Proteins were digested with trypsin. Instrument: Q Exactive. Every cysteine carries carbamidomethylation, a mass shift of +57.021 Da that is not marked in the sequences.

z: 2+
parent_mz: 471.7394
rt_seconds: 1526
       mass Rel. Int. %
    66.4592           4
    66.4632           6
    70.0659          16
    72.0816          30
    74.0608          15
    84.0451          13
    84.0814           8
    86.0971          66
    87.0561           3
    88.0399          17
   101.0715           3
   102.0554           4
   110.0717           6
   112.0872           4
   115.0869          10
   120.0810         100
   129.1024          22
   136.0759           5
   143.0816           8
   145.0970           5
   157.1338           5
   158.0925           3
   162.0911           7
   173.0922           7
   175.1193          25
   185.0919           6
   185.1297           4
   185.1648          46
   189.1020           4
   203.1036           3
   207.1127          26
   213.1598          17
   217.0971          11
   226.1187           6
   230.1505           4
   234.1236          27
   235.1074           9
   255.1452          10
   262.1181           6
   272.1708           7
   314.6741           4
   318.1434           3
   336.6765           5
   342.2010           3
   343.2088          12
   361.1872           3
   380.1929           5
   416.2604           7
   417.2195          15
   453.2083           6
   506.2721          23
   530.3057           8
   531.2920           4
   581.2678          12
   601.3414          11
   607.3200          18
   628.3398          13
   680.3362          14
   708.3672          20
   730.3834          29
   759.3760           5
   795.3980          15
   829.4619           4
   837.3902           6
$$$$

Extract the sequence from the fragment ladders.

For precursor m/z 471.7394 and charge 2+: neutral mass 941.464 Da.

From a start of water plus a proton (19.018), the y ions read from the C-terminal end:
y1 175.1193: +156.1015 = R
y2 272.1708: +97.0515 = P
y3 343.2088: +71.0380 = A
y4 506.2721: +163.0633 = Y
y5 607.3200: +101.0479 = T
y6 708.3672: +101.0472 = T
y7 795.3980: +87.0308 = S
From the final y ion to the whole peptide (MH+): 147.07 = F

Sequence matched: FSTTYAPR (theoretical mass 941.461 Da).

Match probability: 0.99
Peaks accounted for: 70.0659 Imm-P, 74.0608 Imm-T, 112.0872 Imm-R-NH3, 120.0810 Imm-F, 136.0759 Imm-Y, 158.0925 y1-NH3, 175.1193 y1, 207.1127 a2, 217.0971 b2-H2O, 235.1074 b2, 255.1452 y2-NH3, 272.1708 y2, 318.1434 b3-H2O, 343.2088 y3, 506.2721 y4, 607.3200 y5, 708.3672 y6, 795.3980 y7